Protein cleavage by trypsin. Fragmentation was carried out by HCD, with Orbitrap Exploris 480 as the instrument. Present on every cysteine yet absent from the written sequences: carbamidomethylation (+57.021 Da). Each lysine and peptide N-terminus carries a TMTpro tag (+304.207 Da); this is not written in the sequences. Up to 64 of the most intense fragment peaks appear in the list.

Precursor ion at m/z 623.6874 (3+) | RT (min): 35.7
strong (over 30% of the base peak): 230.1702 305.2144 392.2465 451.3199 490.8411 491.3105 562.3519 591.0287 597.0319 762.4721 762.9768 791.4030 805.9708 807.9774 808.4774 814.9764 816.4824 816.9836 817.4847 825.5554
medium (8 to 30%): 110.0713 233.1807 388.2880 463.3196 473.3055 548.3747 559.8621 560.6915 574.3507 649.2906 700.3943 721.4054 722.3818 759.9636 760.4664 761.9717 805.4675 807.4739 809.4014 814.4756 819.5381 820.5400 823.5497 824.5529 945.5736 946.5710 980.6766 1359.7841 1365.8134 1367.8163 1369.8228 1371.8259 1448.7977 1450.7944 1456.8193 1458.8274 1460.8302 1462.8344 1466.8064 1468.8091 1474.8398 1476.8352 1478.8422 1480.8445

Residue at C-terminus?
The residue is lysine (K).

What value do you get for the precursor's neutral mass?
1868.040 Da, calculated as (m/z − 1.00728) × 3.

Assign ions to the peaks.
451.3199 y1 | 980.6766 y3 | 490.8411 y3++ | 392.2465 b1 | 491.3105 b2 | 562.3519 b3 | 722.3818 b4 | 473.3055 b2-H2O | 791.4030 b5-H3PO4 | 463.3196 a2 | 591.0287 p-H3PO4+++ | 305.2144 whole tag

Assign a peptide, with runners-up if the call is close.
SVACS[+79.9663]PKK (confidence 99%)

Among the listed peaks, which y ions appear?
y1 and y3.

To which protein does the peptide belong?
Serine/threonine-protein kinase SMG1 (SMG1, Q96Q15), residues 3584 to 3591.